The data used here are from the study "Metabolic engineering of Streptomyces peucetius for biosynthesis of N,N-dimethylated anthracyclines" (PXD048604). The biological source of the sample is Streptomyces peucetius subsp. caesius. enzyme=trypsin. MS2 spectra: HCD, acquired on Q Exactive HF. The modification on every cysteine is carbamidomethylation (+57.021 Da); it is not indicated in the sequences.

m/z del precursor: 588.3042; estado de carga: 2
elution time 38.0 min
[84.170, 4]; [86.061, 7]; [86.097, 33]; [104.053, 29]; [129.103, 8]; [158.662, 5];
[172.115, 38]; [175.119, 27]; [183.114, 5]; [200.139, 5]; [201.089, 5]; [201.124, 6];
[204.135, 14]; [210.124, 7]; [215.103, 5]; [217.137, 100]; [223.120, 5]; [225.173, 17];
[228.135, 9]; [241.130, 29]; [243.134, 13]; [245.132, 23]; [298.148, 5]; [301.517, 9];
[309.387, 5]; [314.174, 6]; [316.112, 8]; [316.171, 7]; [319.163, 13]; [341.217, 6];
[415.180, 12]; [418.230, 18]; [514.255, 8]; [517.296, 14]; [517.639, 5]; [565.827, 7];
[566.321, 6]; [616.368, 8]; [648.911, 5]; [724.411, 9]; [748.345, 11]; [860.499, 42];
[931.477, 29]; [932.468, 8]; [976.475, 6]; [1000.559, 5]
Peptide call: MLAEDVVVDGK
ID confidence: confident, 99%
Mass error: +3.0 ppm
Share of listed intensity explained: 51%
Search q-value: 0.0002
Protein's organism: Streptomyces peucetius
Order taken from the database: M1-L2, E4-D5, G10-K11
Peak annotations:
[84.170, 4] "unassigned"; [86.061, 7] "unassigned"; [86.097, 33] "immonium L/I"; [104.053, 29] "immonium M"; [129.103, 8] "y1-H2O"; [158.662, 5] "unassigned";
[172.115, 38] "unassigned"; [175.119, 27] "unassigned"; [183.114, 5] "unassigned"; [200.139, 5] "unassigned"; [201.089, 5] "int(AE)"; [201.124, 6] "unassigned";
[204.135, 14] "y2"; [210.124, 7] "unassigned"; [215.103, 5] "int(DV)"; [217.137, 100] "a2"; [223.120, 5] "unassigned"; [225.173, 17] "unassigned";
[228.135, 9] "unassigned"; [241.130, 29] "unassigned"; [243.134, 13] "unassigned"; [245.132, 23] "b2"; [298.148, 5] "unassigned"; [301.517, 9] "unassigned";
[309.387, 5] "unassigned"; [314.174, 6] "int(LAE)"; [316.112, 8] "int(AED)"; [316.171, 7] "b3"; [319.163, 13] "y3"; [341.217, 6] "unassigned";
[415.180, 12] "int(AEDV)"; [418.230, 18] "y4"; [514.255, 8] "unassigned"; [517.296, 14] "y5"; [517.639, 5] "unassigned"; [565.827, 7] "unassigned";
[566.321, 6] "unassigned"; [616.368, 8] "y6"; [648.911, 5] "unassigned"; [724.411, 9] "unassigned"; [748.345, 11] "unassigned"; [860.499, 42] "unassigned";
[931.477, 29] "y9"; [932.468, 8] "unassigned"; [976.475, 6] "unassigned"; [1000.559, 5] "unassigned"